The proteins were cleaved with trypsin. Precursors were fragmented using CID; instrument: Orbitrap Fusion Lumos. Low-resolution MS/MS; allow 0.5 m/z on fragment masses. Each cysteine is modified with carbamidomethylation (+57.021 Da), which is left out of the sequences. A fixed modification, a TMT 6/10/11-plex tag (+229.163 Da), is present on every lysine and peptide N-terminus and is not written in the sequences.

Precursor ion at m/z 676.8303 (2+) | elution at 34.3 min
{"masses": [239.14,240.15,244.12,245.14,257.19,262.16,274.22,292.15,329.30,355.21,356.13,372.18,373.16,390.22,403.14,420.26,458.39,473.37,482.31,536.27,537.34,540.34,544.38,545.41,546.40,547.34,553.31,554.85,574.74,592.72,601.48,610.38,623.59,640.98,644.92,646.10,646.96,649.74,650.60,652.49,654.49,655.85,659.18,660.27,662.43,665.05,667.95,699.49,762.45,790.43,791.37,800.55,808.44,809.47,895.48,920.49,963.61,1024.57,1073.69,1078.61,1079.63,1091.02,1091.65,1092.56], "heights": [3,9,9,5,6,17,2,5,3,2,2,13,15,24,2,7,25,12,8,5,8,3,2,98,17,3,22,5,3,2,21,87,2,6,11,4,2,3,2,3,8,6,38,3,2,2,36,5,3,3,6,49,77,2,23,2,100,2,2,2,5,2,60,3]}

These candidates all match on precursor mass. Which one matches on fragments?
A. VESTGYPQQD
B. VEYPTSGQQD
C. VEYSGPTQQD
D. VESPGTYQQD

D, i.e. VESPGTYQQD. A count of matched b and y ions gives 12 for A, 8 for B, 9 for C and 14 for D.

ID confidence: 99%
What each peak is: 262.16 [y2] | 390.22 [y3] | 553.31 [y4] | 654.49 [y5] | 808.44 [y7] | 895.48 [y8] | 1024.57 [y9] | 329.30 [b1] | 458.39 [b2] | 545.41 [b3] | 699.49 [b5] | 800.55 [b6] | 963.61 [b7] | 1091.65 [b8] | 244.12 [y2-H2O] | 372.18 [y3-H2O] | 373.16 [y3-NH3] | 536.27 [y4-NH3] | 790.43 [y7-H2O] | 791.37 [y7-NH3] | 1073.69 [b8-H2O] | 667.95 [precursor-H2O 2+] | 546.40 [b3 isotope] | 809.47 [y7 isotope] | 1092.56 [b8 isotope]